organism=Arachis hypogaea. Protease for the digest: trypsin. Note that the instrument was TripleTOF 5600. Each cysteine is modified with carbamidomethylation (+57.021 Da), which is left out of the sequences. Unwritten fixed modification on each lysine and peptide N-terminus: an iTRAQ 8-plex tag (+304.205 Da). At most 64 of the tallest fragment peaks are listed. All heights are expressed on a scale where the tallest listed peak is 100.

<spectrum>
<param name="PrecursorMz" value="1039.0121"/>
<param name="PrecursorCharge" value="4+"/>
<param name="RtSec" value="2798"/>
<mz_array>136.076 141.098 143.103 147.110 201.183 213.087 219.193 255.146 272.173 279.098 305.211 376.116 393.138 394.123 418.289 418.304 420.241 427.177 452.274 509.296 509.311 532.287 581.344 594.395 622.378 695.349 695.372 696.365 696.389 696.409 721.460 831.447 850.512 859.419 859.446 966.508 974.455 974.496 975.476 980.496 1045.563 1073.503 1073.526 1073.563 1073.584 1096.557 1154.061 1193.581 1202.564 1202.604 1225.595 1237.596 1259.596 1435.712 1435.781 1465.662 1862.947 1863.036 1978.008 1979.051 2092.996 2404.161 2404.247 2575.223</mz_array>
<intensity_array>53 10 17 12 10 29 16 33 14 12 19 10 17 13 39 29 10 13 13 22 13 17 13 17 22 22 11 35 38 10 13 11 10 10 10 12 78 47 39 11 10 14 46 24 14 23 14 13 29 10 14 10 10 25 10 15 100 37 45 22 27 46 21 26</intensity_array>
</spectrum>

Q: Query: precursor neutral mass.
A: 4152.019 Da, i.e. (m/z − 1.00728) × 4.

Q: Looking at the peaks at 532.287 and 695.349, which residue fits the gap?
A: The gap comes to 163.062. The residue that fits is tyrosine (Y), residue mass 163.063.

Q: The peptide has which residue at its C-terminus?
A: Arginine, symbol R.

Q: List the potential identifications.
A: {"IYDYDVYNDLGNPDVDN(+0.98)SLARPILGGSSEYPYPR": 0.85}

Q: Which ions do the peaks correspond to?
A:
y17	1862.947
imm(Y)	136.076
b5	974.496
y22	2404.161
y18	1978.008
b3	696.389
y2-NH3	255.146
internal-PD	213.087
b1	418.304
y19	2092.996
y24	2575.223
y13	1435.712
b6	1073.563
y20 2+	1096.557
y5	695.349
intact tag	305.211
internal-YND	393.138
y4	532.287
b9	1465.662
y2	272.173
y11	1225.595
y21 2+	1154.061
y22-H2O 2+	1193.581
internal-DYD	394.123
internal-YD	279.098
a4	831.447
y18-H2O 2+	980.496
y23 2+	1259.596
b4	859.446
y22 2+	1202.604

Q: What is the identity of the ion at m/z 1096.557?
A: m/z 1096.557 is identified as y20 2+, representing the last 20 residues (VDNSLARPILGGSSEYPYPR), charge 2+.

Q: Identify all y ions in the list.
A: y2, y4, y5, y11, y13, y17, y18, y19, y20, y21, y22, y23 and y24.

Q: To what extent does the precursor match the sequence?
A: By calculation the m/z is 1039.0049, which means an error of +6.9 ppm.